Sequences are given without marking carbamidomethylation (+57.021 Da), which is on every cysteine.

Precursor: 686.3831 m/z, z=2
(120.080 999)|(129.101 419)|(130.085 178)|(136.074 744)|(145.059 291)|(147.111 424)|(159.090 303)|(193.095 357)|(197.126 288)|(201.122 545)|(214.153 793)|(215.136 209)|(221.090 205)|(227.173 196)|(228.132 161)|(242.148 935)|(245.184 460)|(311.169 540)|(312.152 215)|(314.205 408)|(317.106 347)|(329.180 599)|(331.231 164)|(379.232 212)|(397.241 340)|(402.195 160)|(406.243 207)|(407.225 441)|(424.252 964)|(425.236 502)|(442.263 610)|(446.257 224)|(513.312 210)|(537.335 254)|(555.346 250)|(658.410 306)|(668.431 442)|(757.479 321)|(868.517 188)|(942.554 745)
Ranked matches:
- GSGDLGQVLVDAIK	very likely
Modifications: none; Elemental formula: C59H102N16O21; Error: +8.1 ppm; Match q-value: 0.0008; Order not shown by the fragments: G1-S2, G3-D4, G6-Q7, L9-V10, A12-I13
Fragment annotation:
942.554,y9
147.111,y1
129.101,y1-H2O
314.205,y3-NH3
317.106,b4
757.479,y7
658.410,y6
145.059,b2
446.257,y4
130.085,y1-NH3
331.231,y3

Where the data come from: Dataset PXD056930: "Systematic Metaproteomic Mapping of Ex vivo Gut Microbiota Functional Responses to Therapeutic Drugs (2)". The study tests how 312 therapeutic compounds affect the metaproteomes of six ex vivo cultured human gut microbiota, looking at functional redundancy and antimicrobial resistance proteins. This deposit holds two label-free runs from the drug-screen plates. Protease: trypsin. Fragment spectra were generated by HCD and measured on Orbitrap Exploris 480.